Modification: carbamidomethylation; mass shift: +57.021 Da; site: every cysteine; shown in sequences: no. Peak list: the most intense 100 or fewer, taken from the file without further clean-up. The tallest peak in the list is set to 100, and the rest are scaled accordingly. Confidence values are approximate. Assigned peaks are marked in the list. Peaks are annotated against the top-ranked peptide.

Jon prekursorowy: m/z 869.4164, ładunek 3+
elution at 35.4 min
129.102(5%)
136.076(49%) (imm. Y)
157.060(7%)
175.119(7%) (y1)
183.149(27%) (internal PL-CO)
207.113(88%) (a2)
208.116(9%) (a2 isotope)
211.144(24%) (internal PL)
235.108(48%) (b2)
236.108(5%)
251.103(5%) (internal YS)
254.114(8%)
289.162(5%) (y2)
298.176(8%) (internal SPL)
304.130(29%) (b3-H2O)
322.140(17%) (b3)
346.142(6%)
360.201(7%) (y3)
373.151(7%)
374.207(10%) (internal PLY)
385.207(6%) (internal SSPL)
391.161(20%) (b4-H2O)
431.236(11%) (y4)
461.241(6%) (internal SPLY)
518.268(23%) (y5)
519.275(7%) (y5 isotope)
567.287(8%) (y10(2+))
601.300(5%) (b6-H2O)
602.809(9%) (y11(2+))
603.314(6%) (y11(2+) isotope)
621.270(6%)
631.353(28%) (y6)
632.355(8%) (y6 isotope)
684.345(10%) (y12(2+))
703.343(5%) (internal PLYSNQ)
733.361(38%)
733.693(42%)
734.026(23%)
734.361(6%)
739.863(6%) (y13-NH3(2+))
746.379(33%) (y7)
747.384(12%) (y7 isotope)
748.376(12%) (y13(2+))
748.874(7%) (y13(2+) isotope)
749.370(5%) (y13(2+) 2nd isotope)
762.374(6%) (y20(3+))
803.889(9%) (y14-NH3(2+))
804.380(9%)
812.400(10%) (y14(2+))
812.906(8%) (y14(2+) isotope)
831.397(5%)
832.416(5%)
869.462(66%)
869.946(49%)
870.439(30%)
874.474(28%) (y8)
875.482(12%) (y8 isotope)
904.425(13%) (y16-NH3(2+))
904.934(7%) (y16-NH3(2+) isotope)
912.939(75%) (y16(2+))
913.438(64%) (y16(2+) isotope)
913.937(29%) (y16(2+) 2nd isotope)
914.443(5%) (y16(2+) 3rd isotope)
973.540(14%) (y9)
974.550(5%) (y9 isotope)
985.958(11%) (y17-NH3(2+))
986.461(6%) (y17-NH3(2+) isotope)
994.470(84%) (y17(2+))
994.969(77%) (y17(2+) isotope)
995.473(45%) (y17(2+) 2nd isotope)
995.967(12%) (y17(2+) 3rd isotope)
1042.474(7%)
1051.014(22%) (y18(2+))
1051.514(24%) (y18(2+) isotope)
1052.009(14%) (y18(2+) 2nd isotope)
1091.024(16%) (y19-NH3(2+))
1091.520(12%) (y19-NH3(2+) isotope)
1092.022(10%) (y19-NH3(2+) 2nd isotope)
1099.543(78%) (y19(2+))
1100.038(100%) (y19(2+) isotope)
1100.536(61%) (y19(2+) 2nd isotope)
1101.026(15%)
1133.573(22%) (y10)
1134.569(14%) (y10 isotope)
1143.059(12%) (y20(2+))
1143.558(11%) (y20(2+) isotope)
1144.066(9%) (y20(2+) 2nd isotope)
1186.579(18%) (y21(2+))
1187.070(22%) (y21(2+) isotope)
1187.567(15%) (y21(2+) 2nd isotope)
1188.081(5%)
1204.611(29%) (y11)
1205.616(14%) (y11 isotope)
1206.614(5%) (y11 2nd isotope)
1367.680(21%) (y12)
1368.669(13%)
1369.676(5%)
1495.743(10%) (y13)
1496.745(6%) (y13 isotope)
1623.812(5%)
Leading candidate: AYSSPLYSNQQYACVKDLSAANR 0.99
Molecular formula: C112H172N32O38S | Calculated monoisotopic mass: 2605.2231 Da | Bonds covered: 20 of 22 | Order not fixed by the main ion series: A1-Y2, S8-N9

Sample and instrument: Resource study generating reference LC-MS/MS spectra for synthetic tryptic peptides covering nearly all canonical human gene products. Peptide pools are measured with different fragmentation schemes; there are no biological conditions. Sample conditions: run type: standard. Fragmentation was done with HCD. No biological sample was used; the peptides were synthesised.